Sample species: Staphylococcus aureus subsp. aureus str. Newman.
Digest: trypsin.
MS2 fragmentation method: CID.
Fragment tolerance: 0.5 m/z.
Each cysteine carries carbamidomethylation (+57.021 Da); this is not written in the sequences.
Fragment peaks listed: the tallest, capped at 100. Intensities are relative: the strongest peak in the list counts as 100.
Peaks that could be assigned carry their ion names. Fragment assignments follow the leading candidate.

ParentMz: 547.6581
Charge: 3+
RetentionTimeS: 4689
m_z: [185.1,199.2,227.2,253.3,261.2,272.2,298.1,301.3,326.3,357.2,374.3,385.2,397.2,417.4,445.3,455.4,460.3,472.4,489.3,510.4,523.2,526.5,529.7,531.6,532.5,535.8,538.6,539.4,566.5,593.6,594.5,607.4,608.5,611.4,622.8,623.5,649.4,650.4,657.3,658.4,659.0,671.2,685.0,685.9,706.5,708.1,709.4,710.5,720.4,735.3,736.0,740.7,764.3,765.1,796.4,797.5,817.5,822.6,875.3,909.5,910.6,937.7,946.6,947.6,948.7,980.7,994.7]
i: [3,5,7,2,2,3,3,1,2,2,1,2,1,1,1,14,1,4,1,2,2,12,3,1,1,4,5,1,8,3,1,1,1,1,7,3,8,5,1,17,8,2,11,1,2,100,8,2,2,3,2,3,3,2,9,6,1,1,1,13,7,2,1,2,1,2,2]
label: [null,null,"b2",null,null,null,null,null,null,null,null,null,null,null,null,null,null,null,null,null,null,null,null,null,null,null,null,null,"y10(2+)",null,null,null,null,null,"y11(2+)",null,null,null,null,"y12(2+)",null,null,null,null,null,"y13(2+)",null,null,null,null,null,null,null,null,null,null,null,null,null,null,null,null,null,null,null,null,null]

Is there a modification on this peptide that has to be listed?
The answer is no.

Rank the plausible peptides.
#1 LLVALSNNLDKAEIK (99%)